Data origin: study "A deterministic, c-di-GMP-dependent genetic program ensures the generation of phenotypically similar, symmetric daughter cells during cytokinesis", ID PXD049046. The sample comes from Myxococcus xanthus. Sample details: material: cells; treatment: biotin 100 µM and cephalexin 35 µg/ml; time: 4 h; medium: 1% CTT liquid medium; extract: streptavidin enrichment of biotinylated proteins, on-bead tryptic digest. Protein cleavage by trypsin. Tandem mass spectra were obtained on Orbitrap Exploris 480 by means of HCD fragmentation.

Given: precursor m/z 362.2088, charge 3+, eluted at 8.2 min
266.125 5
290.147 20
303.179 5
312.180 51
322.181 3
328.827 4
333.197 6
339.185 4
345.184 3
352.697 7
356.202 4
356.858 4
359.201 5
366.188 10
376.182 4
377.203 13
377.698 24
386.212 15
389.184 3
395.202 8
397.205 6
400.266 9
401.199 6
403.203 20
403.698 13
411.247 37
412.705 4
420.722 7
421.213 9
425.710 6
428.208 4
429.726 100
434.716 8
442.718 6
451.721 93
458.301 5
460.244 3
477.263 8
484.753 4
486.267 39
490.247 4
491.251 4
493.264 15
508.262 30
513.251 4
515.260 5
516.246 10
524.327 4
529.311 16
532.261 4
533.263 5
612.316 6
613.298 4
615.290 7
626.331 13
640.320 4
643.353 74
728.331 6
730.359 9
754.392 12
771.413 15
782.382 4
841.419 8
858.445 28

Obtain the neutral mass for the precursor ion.
(m/z − 1.00728) × 3 = 1083.605 Da.

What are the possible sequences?
IISQNERPK, confident

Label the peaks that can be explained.
322.181: y5++, 356.202: precursor-H2O+++, 377.203: y6-H2O++, 377.698: y6-NH3++, 386.212: y6++, 400.266: y3, 420.722: y7-H2O++, 421.213: y7-NH3++, 429.726: y7++, 477.263: y8-H2O++, 486.267: y8++, 529.311: y4, 626.331: y5-NH3, 643.353: y5, 754.392: y6-NH3, 771.413: y6, 841.419: y7-NH3, 858.445: y7

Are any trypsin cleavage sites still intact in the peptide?
No missed cleavages.

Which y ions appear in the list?
y3, y4, y5, y6, y7 and y8.